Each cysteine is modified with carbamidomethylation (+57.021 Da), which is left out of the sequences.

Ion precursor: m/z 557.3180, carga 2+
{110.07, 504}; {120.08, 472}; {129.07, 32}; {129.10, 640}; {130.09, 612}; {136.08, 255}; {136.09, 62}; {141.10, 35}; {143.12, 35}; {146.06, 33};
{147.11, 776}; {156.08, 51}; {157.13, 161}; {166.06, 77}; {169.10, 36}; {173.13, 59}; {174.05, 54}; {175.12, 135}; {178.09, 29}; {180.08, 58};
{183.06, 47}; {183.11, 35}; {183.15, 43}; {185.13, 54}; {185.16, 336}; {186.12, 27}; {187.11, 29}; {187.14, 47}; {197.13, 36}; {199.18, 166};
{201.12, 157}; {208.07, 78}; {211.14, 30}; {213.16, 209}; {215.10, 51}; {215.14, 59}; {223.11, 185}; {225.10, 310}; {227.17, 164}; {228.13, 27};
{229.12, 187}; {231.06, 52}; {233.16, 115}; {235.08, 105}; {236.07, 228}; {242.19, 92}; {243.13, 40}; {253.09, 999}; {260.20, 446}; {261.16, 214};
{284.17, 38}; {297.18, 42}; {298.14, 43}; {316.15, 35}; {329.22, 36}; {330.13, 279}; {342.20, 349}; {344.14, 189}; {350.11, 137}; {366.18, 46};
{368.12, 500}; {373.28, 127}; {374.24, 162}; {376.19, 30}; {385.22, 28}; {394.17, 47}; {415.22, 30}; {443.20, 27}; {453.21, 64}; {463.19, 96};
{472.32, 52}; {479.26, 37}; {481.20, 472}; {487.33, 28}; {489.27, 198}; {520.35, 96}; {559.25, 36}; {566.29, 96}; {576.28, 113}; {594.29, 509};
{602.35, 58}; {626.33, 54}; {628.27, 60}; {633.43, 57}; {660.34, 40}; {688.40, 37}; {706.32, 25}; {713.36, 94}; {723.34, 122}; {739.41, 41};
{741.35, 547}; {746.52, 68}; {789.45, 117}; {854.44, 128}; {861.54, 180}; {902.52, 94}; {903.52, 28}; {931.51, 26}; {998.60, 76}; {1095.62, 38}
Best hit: DHDLLFLLK
Confidence in the match: very high, 99%
Formula: C53H84N12O14
Calculated monoisotopic mass: 1112.6230 Da
Precursor error: -1.4 ppm
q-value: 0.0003
Residues the ladder does not order: none
Peak labels: 110.07 [Imm-H], 120.08 [Imm-F], 129.10 [y1-H2O], 130.09 [y1-NH3], 147.11 [y1], 199.18 [internal LL-CO], 201.12 [internal DL-CO], 225.10 [a2], 227.17 [internal LL], 229.12 [internal DL], 233.16 [internal LF-CO], 235.08 [b2-H2O], 242.19 [y2-H2O], 253.09 [b2], 260.20 [y2], 261.16 [internal LF], 342.20 [internal DLL], 350.11 [b3-H2O], 366.18 [internal HDL], 368.12 [b3], 373.28 [y3], 374.24 [internal LLF], 453.21 [a4], 463.19 [b4-H2O], 479.26 [internal HDLL], 481.20 [b4], 487.33 [internal LLFL], 489.27 [internal DLLF], 520.35 [y4], 566.29 [a5], 576.28 [b5-H2O], 594.29 [b5], 633.43 [y5], 713.36 [a6], 723.34 [b6-H2O], 741.35 [b6], 746.52 [y6], 854.44 [b7], 861.54 [y7], 998.60 [y8]

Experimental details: Organisms in this study: Spodoptera frugiperda and Trichoplusia ni. Enzymatic digestion was performed using trypsin. Where isotope peaks gave a fragment's charge, it was converted to its singly charged m/z.